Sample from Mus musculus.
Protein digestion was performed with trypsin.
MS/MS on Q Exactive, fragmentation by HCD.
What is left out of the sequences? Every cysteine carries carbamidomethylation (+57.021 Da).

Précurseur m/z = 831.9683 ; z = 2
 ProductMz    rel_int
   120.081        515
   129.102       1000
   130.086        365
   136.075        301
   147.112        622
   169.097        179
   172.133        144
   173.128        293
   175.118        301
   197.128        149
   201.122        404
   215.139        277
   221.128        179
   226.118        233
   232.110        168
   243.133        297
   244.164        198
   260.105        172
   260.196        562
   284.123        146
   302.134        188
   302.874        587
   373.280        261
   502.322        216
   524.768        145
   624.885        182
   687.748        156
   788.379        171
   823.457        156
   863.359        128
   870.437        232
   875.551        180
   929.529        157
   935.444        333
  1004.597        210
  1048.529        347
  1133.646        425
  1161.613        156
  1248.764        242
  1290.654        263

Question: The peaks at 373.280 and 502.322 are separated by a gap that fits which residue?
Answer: Observed difference: 129.042. Matching residue: glutamate (E). Residue mass: 129.043.

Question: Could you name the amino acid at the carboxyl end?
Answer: Lysine, i.e. K.

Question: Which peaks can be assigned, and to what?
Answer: {"147.112": "y1 +K", "260.196": "y2 +L", "373.280": "y3 +I", "502.322": "y4 +E", "875.551": "y7 +FIL", "1004.597": "y8 +E", "1133.646": "y9 +E", "201.122": "b2 +LS", "788.379": "b7", "935.444": "b8 +F", "1048.529": "b9 +I", "524.768": "b9++", "1161.613": "b10 +L", "1290.654": "b11 +E", "129.102": "y1-H2O", "130.086": "y1-NH3", "173.128": "a2", "823.457": "precursor-NH3++", "215.139": "int LE-CO", "243.133": "int LE", "120.081": "imm. F"}

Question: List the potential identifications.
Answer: LSSNKEEFILEILK
Chance of being right: 0.99

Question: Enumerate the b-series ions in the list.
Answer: b2, b7, b8, b9, b10 and b11.